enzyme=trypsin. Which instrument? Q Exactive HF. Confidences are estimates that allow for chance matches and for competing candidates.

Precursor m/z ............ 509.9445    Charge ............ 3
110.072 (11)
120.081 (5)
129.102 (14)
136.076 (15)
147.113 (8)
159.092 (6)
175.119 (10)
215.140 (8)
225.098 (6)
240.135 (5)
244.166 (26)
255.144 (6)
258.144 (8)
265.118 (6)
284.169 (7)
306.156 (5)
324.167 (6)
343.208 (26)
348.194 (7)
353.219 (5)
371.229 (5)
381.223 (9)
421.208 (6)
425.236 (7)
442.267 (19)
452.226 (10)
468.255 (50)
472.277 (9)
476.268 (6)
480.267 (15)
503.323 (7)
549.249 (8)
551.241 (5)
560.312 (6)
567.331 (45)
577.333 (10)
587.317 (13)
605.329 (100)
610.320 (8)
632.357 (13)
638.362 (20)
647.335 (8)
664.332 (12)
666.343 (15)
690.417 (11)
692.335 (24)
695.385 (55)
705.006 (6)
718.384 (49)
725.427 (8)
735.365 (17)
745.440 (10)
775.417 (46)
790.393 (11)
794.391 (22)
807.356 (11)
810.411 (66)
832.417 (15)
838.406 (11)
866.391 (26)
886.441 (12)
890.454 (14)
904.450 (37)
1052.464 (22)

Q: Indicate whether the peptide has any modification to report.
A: Modifications to report: none.

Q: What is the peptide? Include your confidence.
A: KELAYLDGAVSHPK, 99%

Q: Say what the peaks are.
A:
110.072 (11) imm. H
120.081 (5) ?
129.102 (14) y1-18
136.076 (15) imm. Y
147.113 (8) y1
159.092 (6) ?
175.119 (10) ?
215.140 (8) ?
225.098 (6) int. SH
240.135 (5) b2-18
244.166 (26) y2
255.144 (6) ?
258.144 (8) b2
265.118 (6) ?
284.169 (7) y5^2
306.156 (5) int. VSH-18
324.167 (6) int. VSH
343.208 (26) ?
348.194 (7) y7^2
353.219 (5) b3-18
371.229 (5) b3
381.223 (9) y3
421.208 (6) ?
425.236 (7) b4-17
442.267 (19) b4
452.226 (10) ?
468.255 (50) y4
472.277 (9) ?
476.268 (6) ?
480.267 (15) ?
503.323 (7) ?
549.249 (8) ?
551.241 (5) ?
560.312 (6) ?
567.331 (45) y5
577.333 (10) a5
587.317 (13) b5-18
605.329 (100) b5
610.320 (8) ?
632.357 (13) ?
638.362 (20) y6
647.335 (8) ?
664.332 (12) ?
666.343 (15) ?
690.417 (11) ?
692.335 (24) ?
695.385 (55) y7
705.006 (6) ?
718.384 (49) ?
725.427 (8) ?
735.365 (17) ?
745.440 (10) ?
775.417 (46) ?
790.393 (11) ?
794.391 (22) ?
807.356 (11) ?
810.411 (66) y8
832.417 (15) ?
838.406 (11) ?
866.391 (26) ?
886.441 (12) ?
890.454 (14) b8
904.450 (37) ?
1052.464 (22) ?

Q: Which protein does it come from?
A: Phosphoglycerate kinase (A6XGS2, Polytomella parva), residues 214 to 227.

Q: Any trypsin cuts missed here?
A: 1: after K1.